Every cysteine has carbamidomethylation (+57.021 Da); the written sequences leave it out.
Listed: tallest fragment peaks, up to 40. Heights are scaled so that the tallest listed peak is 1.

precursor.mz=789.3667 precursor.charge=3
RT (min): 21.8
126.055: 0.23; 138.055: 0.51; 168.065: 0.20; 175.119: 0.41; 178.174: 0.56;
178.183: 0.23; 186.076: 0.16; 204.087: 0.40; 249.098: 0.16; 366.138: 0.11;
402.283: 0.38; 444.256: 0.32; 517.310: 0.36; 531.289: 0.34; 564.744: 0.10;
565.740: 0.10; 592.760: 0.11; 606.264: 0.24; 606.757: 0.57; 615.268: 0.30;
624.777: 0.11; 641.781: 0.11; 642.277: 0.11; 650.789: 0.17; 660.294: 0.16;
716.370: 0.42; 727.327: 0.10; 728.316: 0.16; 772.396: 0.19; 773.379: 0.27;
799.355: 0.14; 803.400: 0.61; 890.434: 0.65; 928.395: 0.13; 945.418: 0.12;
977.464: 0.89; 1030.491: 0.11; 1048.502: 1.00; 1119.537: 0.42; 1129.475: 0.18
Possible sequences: {"QHEGHGVAESNTAASSSGQSPATR": "90%"}
Intensity explained: 57%; Bonds covered: 10 of 23; Protein: Adenomatous polyposis coli protein (Apc, Q61315); Location: 258-281; Precursor neutral mass: 2365.078 Da; Order taken from the database: Q1-E9, S10-T12, G18-Q19, P21-T23
Ions assigned: 175.119: y1, 249.098: b2-NH3, 444.256: y4, 531.289: y5, 564.744: b11-H2O^2, 615.268: b12-H2O^2, 650.789: b13-H2O^2, 716.370: y7, 727.327: b7-H2O, 728.316: b7-NH3, 799.355: b8-NH3, 803.400: y8, 890.434: y9, 928.395: b9-NH3, 945.418: b9, 977.464: y10, 1030.491: y11-H2O, 1048.502: y11, 1119.537: y12, 1129.475: b11-NH3

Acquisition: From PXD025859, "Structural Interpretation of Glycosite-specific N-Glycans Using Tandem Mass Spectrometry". Proteins reduced (DTT), alkylated (iodoacetamide), trypsin digested twice, desalted on C18/HLB; intact glycopeptides enriched by Oasis MAX and/or ZIC-HILIC in different orders; some treated with exoglycosidases; LC-MS/MS on Orbitrap Fusion Lumos with stepped collision energy. Conditions of this sample: organism: Mus musculus; material: brain; treatment: hexosaminidase. The proteins had been digested by trypsin. Instrument = Orbitrap Fusion Lumos; fragmentation = HCD.